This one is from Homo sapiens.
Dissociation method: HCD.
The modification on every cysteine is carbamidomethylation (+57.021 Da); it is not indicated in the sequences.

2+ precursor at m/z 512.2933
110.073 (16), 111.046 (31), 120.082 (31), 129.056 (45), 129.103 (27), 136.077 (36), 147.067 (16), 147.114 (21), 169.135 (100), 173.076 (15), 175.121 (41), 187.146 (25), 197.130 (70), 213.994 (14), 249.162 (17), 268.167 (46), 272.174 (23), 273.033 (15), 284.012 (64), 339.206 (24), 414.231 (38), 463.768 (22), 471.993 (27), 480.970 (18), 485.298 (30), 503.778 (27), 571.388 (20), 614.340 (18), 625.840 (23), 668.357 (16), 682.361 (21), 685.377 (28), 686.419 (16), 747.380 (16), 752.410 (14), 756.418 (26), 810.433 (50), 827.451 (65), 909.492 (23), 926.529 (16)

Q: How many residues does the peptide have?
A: Residue count: 10.

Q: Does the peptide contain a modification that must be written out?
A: None to report.

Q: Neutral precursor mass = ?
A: The m/z less the proton mass (1.00728), all multiplied by 2, is 1022.572 Da.

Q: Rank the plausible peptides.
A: PVAAAEGRPR
How sure: 99%
Other candidates: none

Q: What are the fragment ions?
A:
169.135	a2+
175.121	y1+
197.130	b2+
268.167	b3+
272.174	y2+
339.206	b4+
414.231	y8++
463.768	y9++
485.298	y4+
503.778	p-NH3++
614.340	y5+
668.357	y6-NH3+
685.377	y6+
752.410	b8+
756.418	y7+
810.433	y8-NH3+
827.451	y8+
909.492	y9-NH3+
926.529	y9+

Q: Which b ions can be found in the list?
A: b2, b3, b4 and b8.

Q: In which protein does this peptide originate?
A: E3 ubiquitin-protein ligase AMFR (AMFR, Q9UKV5), residues 405 to 414.

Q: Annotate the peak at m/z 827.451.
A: You are looking at y8+ at m/z 827.451, which corresponds to the last 8 residues (AAAEGRPR), charge 1+.